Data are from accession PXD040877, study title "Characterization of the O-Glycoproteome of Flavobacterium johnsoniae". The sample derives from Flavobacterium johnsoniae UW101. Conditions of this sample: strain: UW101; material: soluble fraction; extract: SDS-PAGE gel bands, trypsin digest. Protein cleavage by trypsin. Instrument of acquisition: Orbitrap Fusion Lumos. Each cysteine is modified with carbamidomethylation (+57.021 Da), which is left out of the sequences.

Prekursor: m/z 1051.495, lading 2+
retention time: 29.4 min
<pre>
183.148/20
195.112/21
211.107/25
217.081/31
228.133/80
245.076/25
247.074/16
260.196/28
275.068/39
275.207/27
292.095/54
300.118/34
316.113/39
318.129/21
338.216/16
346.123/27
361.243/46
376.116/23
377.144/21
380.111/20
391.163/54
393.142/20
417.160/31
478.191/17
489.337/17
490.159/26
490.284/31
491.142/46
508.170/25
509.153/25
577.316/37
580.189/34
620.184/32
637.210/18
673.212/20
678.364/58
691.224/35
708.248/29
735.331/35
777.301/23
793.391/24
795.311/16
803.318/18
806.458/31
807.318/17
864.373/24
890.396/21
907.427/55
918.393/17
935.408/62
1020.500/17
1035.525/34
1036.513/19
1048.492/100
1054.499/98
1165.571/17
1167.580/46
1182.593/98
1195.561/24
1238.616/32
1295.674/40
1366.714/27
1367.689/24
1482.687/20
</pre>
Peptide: KVQM[Dioxidation]TDEAIFNDTSETIK [90%]
Elemental formula: C88H144N22O35S
Theoretical neutral mass: 2100.9885 Da
Intensity explained: 52%
Bonds covered: 12 of 17
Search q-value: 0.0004
Source protein: Glu/Leu/Phe/Val dehydrogenase, C terminal (Fjoh_0457, A5FMS4)
Location: 362-379
Organism: Flavobacterium johnsoniae
Order not fixed by the main ion series: K1-T5, I17-K18
Annotated peaks:
<pre>
183.148/20 none
195.112/21 none
211.107/25 none
217.081/31 none
228.133/80 none
245.076/25 none
247.074/16 none
260.196/28 y2
275.068/39 none
275.207/27 none
292.095/54 none
300.118/34 int TSE-H2O
316.113/39 int DEA
318.129/21 int TSE
338.216/16 b3-H2O
346.123/27 int TDE
361.243/46 y3
376.116/23 none
377.144/21 int FND
380.111/20 int M[Dioxidation]TD
391.163/54 int VQM[Dioxidation]
393.142/20 int QM[Dioxidation]T
417.160/31 int TDEA
478.191/17 int FNDT
489.337/17 none
490.159/26 none
490.284/31 y4
491.142/46 none
508.170/25 int QM[Dioxidation]TD
509.153/25 int M[Dioxidation]TDE
577.316/37 y5
580.189/34 none
620.184/32 none
637.210/18 none
673.212/20 none
678.364/58 y6
691.224/35 none
708.248/29 none
735.331/35 b6
777.301/23 none
793.391/24 y7
795.311/16 none
803.318/18 none
806.458/31 none
807.318/17 none
864.373/24 b7
890.396/21 none
907.427/55 y8
918.393/17 none
935.408/62 b8
1020.500/17 a9
1035.525/34 none
1036.513/19 none
1048.492/100 b9
1054.499/98 y9
1165.571/17 none
1167.580/46 y10
1182.593/98 none
1195.561/24 b10
1238.616/32 y11
1295.674/40 none
1366.714/27 none
1367.689/24 none
1482.687/20 y13
</pre>